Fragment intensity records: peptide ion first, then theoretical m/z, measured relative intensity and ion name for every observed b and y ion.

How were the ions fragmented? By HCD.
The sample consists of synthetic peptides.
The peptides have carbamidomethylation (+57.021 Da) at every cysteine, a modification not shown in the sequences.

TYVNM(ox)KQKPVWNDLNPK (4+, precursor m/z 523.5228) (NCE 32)
147.113 <18> y1
236.150 <6> y4++
244.166 <100> y2
265.118 <55> b2
358.208 <24> y3
364.187 <3> b3
377.184 <6> b6++
443.725 <3> y7++
471.293 <45> y4
478.230 <3> b4
505.260 <6> b8++
538.620 <9> y13+++
541.785 <21> y9++
553.787 <3> b9++
576.635 <39> y14+++
586.320 <55> y5
603.321 <6> b10++
605.833 <9> y10++
609.658 <100> y15+++
664.012 <52> y16+++
669.862 <9> y11++
696.361 <3> b11++
700.362 <67> y6
733.909 <21> y12++
807.427 <12> y13++
810.896 <3> b13++
864.448 <18> y14++
886.442 <42> y7
985.510 <6> y8
1082.563 <24> y9

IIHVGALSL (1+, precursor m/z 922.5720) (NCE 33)
219.134 <6> y2
364.234 <100> b3
463.303 <17> b4
520.324 <15> b5
591.361 <31> b6
696.404 <19> y7
704.445 <12> b7
791.477 <4> b8
809.488 <3> y8

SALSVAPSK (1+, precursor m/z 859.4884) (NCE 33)
147.113 <8> y1
159.076 <6> b2
234.145 <15> y2
272.160 <13> b3
331.198 <100> y3
359.193 <18> b4
402.235 <51> y4
458.261 <6> b5
501.303 <9> y5
529.298 <4> b6
588.335 <8> y6
701.419 <4> y7

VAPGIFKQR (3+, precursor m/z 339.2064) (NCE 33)
171.113 <20> b2
175.119 <44> y1
268.166 <13> b3
289.674 <10> y4++
303.178 <21> y2
346.216 <5> y5++
374.727 <18> y6++
423.253 <39> y7++
431.272 <32> y3
458.772 <2> y8++
578.341 <87> y4
691.425 <23> y5
748.446 <100> y6
845.499 <4> y7

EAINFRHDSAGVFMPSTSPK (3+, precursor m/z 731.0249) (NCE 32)
147.113 <5> y1
201.087 <19> b2
244.166 <37> y2
308.669 <10> y6++
314.171 <3> b3
331.198 <14> y3
374.189 <2> y7++
428.214 <2> b4
432.245 <6> y4
434.725 <1> b7++
492.238 <8> b8++
519.277 <6> y5
535.754 <19> b9++
571.273 <12> b10++
575.282 <2> b5
599.784 <69> b11++
616.330 <100> y6
649.318 <32> b12++
722.852 <16> b13++
731.383 <16> b6
747.371 <30> y7
788.372 <5> b14++
808.896 <3> y15++
868.442 <2> b7
882.430 <8> y16++
894.439 <46> y8
930.939 <3> b17++
939.452 <21> y17++
983.469 <4> b8
993.507 <6> y9
995.994 <9> y18++
1031.512 <2> y19++
1050.529 <17> y10
1070.501 <2> b9
1121.566 <5> y11
1141.538 <2> b10
1198.560 <9> b11
1208.598 <5> y12
1297.628 <5> b12
1323.625 <2> y13
1444.697 <3> b13
1575.737 <3> b14

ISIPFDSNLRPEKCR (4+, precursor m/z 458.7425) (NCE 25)
201.123 <8> b2
387.205 <2> y9+++
411.260 <1> b4
479.766 <2> y7++
506.921 <100> y12+++
536.788 <4> y8++
544.616 <10> y13+++
580.304 <7> y9++
637.817 <11> y10++
711.351 <9> y11++
759.878 <13> y12++
760.388 <11> b7

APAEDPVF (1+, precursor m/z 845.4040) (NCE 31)
169.097 <33> b2
240.134 <18> b3
265.155 <13> y2
362.207 <48> y3
369.177 <28> b4
477.234 <11> y4
484.204 <100> b5
680.325 <22> b7
774.367 <15> y7

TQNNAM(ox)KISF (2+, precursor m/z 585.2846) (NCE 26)
166.086 <29> y1
230.114 <65> b2
253.118 <100> y2
344.156 <7> b3
366.202 <4> y3
402.687 <12> b7++
458.199 <7> b4
459.229 <23> b8++
470.731 <9> y8++
494.297 <12> y4
502.745 <54> b9++
529.237 <9> b5
534.761 <6> y9++
641.333 <12> y5
676.272 <13> b6
712.370 <16> y6
804.367 <20> b7
826.413 <16> y7
917.451 <75> b8
940.456 <76> y8
1004.483 <13> b9

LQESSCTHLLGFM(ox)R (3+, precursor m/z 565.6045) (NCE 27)
175.119 <1> y1
242.150 <28> b2
371.193 <3> b3
445.239 <2> y7++
495.763 <2> y8++
526.244 <11> y4
575.778 <5> y9++
619.294 <10> y10++
639.328 <8> y5
662.810 <29> y11++
727.332 <100> y12++
752.412 <5> y6
791.361 <10> y13++
889.471 <3> y7
990.519 <1> y8

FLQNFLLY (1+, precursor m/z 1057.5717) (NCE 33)
261.160 <74> b2
295.165 <7> y2
389.218 <56> b3
503.261 <93> b4
650.330 <100> b5
763.414 <25> b6
876.498 <8> b7

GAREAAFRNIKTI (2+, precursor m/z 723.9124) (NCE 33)
129.066 <15> b2
233.150 <20> y2
285.167 <40> b3
361.245 <30> y3
414.210 <20> b4
430.230 <30> b8++
487.252 <25> b9++
543.794 <20> b10++
556.284 <15> b6
607.841 <100> b11++
658.365 <20> b12++
962.578 <15> y8
1033.615 <25> y9
1162.658 <60> y10

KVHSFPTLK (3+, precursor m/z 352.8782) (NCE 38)
147.113 <100> y1
183.118 <7> b3++
226.634 <3> b4++
228.171 <3> b2
229.652 <11> y4++
260.197 <50> y2
361.245 <37> y3
365.230 <17> b3
452.262 <7> b4
458.297 <31> y4
599.330 <4> b5
692.398 <3> y6

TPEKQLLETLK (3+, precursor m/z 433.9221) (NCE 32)
147.113 <83> y1
199.108 <49> b2
260.197 <43> y2
292.656 <2> b5++
302.189 <4> y5++
328.150 <6> b3
349.198 <8> b6++
358.731 <1> y6++
361.245 <53> y3
405.740 <7> b7++
456.245 <17> b4
470.261 <9> b8++
486.808 <25> y8++
490.287 <100> y4
551.329 <20> y9++
584.304 <20> b5
599.856 <55> y10++
603.371 <83> y5
697.388 <20> b6
716.455 <43> y6
810.472 <4> b7
844.514 <29> y7
939.515 <7> b8
972.609 <21> y8
1040.562 <2> b9
1101.651 <9> y9